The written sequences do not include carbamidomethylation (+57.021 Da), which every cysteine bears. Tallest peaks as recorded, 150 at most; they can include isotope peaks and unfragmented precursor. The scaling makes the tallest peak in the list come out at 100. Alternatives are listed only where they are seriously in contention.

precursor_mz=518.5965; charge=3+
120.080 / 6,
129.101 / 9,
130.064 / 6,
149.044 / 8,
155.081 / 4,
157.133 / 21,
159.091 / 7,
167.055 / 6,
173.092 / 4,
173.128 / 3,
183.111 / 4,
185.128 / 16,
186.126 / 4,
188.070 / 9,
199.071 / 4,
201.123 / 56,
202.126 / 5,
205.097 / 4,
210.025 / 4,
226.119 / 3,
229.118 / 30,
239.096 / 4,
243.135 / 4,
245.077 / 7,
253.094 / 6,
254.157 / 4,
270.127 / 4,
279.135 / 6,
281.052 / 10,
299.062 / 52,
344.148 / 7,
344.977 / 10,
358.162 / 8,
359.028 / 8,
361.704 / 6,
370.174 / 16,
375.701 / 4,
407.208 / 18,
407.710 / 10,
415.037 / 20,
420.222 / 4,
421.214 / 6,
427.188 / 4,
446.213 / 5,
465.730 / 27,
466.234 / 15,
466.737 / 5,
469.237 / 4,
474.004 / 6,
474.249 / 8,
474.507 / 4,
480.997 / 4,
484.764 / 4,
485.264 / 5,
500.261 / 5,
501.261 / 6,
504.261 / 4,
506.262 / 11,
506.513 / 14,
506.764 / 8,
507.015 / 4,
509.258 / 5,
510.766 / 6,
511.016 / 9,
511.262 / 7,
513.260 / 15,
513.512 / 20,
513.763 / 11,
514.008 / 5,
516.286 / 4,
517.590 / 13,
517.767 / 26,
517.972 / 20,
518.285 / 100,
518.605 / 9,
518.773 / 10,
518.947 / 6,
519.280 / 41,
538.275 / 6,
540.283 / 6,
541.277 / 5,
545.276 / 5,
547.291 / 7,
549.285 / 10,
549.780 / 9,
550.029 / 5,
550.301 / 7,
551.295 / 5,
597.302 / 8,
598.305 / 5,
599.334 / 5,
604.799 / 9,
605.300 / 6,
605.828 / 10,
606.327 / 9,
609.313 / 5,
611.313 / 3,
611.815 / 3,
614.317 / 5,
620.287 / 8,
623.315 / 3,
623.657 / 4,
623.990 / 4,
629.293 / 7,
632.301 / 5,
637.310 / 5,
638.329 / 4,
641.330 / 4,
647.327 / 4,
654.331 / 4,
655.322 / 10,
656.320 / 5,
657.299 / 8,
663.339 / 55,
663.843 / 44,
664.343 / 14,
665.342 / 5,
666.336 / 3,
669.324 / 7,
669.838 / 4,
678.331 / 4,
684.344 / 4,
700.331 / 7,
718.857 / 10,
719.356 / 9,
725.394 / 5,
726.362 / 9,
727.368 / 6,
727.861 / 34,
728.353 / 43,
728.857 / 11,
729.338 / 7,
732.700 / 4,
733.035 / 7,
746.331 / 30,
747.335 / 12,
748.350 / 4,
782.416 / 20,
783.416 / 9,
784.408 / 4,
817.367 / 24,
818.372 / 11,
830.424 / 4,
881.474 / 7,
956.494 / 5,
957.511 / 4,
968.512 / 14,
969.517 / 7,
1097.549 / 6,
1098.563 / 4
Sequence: VEDLESVGKGAVHDV - firm, 99%
PTMs: none
Formula: C66H108N18O25
Monoisotopic mass: 1552.7733 Da
Intensity explained: 27%
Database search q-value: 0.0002
Protein's organism: Homo sapiens
Observed mass: 1552.768 Da
Stretches of unproven order: H13-D14
Peaks accounted for: 370.174: y3; 469.237: y4; 540.283: y5; 597.302: y6; 725.394: y7; 782.416: y8; 881.474: y9; 968.512: y10; 484.764: y10(2+); 1097.549: y11; 549.285: y11(2+); 605.828: y12(2+); 663.339: y13(2+); 727.861: y14(2+); 229.118: b2; 344.148: b3; 718.857: b14(2+); 226.119: y4-H2O(2+); 654.331: y13-H2O(2+); 201.123: a2; 358.162: internal EDL; 202.126: a2 13C; 485.264: y10(2+) 13C; 598.305: y6 13C; 606.327: y12(2+) 13C; 663.843: y13(2+) 13C; 664.343: y13(2+) 13C2; 719.356: b14(2+) 13C; 783.416: y8 13C; 969.517: y10 13C

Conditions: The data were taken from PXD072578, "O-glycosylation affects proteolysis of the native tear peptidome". The sample originates from Homo sapiens. Experimental condition: material: tear fluid; extract: endogenous peptides (10 kDa filtrate). Data were acquired on peptides that had not been treated with a protease. Measured on Orbitrap Eclipse (HCD).